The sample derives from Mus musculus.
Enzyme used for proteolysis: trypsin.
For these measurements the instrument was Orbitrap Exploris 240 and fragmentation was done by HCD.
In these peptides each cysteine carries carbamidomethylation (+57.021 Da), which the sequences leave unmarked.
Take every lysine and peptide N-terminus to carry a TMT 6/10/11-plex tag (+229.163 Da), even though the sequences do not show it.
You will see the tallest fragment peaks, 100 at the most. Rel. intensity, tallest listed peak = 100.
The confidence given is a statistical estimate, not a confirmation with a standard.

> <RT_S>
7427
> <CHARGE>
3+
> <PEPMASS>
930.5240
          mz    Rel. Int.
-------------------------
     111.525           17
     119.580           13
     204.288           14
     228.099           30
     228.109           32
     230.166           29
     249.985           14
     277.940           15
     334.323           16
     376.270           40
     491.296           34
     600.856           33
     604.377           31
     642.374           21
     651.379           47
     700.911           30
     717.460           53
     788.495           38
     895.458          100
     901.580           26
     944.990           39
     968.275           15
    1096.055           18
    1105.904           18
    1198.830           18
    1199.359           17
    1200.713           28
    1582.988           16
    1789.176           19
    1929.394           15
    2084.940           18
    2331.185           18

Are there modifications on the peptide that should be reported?
None to report.

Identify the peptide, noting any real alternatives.
IEKELETVCNDVLALLDK (confident, 99%)

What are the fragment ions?
895.458 (b11++), 717.460 (y4), 651.379 (b7++), 376.270 (y1), 944.990 (b12++), 788.495 (y5), 491.296 (y2), 600.856 (b6++), 604.377 (y3), 700.911 (b8++), 230.166 (cleaved tag), 1200.713 (b6), 901.580 (y6), 642.374 (b7-H2O++)

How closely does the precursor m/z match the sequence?
The calculated value is m/z 930.5361, and the resulting error is -13.0 ppm.

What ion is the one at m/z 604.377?
The m/z 604.377 peak is y3, meaning the last 3 residues (LDK), charge 1+.

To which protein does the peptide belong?
14-3-3 protein eta (Ywhah, P68510), residues 89 to 106.